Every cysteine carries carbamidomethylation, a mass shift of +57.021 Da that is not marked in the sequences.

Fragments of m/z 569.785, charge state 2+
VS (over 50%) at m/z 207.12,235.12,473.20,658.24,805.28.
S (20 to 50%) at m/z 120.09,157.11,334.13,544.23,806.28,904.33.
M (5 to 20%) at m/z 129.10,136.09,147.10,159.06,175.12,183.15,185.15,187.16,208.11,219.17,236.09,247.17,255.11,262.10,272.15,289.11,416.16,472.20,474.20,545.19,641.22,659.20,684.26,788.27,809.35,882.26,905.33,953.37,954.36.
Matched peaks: 175.12 is y1+ | 272.15 is y2+ | 416.16 is y4+ | 473.20 is y5+ | 544.23 is y6+ | 658.24 is y7+ | 805.28 is y8+ | 904.33 is y9+ | 235.12 is b2+ | 334.13 is b3+ | 157.11 is y1-H2O+ | 255.11 is y2-NH3+ | 641.22 is y7-NH3+ | 788.27 is y8-NH3+ | 207.12 is a2+ | 120.09 is immonium F | 474.20 is y5+ M+1 | 545.19 is y6+ M+1 | 659.20 is y7+ M+1 | 806.28 is y8+ M+1 | 905.33 is y9+ M+1
Proposed peptide: SFVFNAGGSPR - secure, 99%
PTMs: none | Formula: C51H75N15O15 | Monoisotopic mass: 1137.5567 Da | Intensity explained: 81% | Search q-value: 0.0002 | Organism: Drosophila melanogaster | Residues whose order the peaks leave open: S1-F2, G8-S9

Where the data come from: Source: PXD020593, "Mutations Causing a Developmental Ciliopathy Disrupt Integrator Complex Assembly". Species in the dataset: Drosophila melanogaster and Homo sapiens. Protease for the digest: trypsin. For these measurements the instrument was Orbitrap Fusion. Fragment masses are of low resolution, good to about 0.5 m/z.